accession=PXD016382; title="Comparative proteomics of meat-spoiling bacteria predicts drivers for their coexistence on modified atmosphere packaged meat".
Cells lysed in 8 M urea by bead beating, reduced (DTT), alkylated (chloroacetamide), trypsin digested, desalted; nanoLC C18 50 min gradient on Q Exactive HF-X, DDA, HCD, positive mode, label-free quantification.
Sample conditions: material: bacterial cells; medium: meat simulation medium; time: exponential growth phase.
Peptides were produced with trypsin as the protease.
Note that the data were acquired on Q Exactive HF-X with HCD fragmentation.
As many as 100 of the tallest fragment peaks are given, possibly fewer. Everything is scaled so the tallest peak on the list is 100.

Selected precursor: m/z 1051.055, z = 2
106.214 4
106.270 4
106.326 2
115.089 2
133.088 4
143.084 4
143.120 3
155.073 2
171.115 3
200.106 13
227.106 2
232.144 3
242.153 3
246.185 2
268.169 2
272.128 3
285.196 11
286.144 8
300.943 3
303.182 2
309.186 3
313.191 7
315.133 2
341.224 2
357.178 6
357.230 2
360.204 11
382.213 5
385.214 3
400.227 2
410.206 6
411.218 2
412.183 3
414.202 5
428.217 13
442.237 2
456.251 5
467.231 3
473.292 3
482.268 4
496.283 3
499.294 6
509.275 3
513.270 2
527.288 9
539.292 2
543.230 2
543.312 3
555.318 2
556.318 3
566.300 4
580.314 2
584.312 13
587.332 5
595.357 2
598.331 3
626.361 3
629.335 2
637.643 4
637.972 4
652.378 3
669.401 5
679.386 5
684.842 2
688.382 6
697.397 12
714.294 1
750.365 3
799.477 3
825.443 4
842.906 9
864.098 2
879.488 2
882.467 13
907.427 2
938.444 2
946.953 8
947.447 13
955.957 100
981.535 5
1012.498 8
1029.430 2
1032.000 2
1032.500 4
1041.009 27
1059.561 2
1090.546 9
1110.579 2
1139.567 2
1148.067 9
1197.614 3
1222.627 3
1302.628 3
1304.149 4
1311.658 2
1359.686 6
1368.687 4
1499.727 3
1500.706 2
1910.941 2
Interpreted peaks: 1359.686 y12 | 1222.627 y11 | 1302.628 b12 | 799.477 y8 | 246.185 y2 | 1059.561 y10 | 629.335 b7
Match: GATSLQAIHYEMPVASAQVK
ID confidence: good, 90%
Lower-ranked matches: nothing close
Modifications: none | Explained intensity: 4% | Backbone bonds with an ion: 6 of 19 | Protein match: 3-phosphoshikimate 1-carboxyvinyltransferase (aroA, A0A7Z8CZ86) | Protein positions: 151-170 | Measured neutral mass: 2100.095 Da